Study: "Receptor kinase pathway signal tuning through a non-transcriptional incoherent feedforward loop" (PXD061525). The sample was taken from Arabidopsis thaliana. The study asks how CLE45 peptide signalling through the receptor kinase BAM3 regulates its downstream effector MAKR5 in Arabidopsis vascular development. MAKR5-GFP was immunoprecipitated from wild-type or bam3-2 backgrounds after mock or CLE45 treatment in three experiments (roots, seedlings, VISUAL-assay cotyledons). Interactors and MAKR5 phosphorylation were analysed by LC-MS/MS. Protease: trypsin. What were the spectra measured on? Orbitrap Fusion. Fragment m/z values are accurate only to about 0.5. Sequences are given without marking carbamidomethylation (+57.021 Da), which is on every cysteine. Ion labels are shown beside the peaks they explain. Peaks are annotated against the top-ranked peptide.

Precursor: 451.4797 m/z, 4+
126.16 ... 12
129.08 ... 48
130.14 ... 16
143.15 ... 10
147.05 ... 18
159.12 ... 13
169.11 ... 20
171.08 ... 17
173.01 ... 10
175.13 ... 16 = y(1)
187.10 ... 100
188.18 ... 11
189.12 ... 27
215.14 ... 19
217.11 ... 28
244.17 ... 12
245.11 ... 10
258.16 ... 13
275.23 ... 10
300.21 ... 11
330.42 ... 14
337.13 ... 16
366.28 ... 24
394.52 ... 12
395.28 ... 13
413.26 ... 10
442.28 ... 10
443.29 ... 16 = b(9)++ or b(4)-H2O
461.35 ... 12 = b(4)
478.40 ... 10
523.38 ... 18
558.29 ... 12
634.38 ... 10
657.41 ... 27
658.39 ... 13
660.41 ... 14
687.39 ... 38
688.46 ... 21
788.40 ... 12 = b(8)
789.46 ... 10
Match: EPFSVGNGPKGAM[+15.9949]SRPR
Posterior probability: 55%
Other contenders: none
Observed mass: 1801.890 Da